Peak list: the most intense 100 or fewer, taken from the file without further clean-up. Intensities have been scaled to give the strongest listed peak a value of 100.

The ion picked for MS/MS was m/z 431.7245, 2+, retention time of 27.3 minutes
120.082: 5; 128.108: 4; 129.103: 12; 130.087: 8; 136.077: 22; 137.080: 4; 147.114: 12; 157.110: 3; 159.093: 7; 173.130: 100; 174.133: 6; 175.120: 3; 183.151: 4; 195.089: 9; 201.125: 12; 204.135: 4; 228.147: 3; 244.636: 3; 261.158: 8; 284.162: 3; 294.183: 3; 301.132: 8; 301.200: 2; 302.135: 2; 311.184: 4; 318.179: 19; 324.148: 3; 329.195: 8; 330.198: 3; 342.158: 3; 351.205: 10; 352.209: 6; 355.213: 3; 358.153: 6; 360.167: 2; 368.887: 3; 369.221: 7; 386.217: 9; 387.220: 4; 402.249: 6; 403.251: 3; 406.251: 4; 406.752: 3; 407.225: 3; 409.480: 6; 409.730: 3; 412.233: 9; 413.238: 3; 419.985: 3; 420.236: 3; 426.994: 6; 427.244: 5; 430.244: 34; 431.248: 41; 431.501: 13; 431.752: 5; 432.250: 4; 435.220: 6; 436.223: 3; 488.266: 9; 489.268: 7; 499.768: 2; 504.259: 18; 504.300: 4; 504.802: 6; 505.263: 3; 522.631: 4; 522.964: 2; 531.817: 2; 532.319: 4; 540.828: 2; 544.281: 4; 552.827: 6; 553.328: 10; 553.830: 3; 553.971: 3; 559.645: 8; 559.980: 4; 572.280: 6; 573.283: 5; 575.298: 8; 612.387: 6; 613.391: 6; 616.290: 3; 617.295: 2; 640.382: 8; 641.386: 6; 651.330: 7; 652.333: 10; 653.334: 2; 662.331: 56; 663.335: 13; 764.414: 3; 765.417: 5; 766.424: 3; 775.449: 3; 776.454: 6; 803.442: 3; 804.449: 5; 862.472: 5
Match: SISAWGGGK [0.99]
Explained intensity: 39%
Cleavages seen: 7 of 8
Measured neutral mass: 861.434 Da
Order not fixed by the main ion series: S1-I2
Interpreted peaks: y1 at 147.114, y2 at 204.135, y3 at 261.158, y4 at 318.179, y5 at 504.259, y6 at 575.298, y7 at 662.331, b2 at 201.125, y1-18 at 129.103, y1-17 at 130.087, a2 at 173.130, internal-WGG at 301.132, internal-WGGG at 358.153, imm. W at 159.093, a2 M+1 at 174.133, internal-WGG M+1 at 302.135, y5 M+1 at 505.263, y7 M+1 at 663.335

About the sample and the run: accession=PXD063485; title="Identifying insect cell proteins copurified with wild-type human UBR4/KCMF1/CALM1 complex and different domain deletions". Sample source (organism): Trichoplusia ni. The sample: strain: High Five cells; material: purified recombinant human UBR4/KCMF1/CALM1 complex with copurified insect proteins; extract: HisTrap affinity and size-exclusion purification. Peptides were produced with trypsin as the protease. Instrument: Orbitrap Exploris 480 (fragmentation by HCD).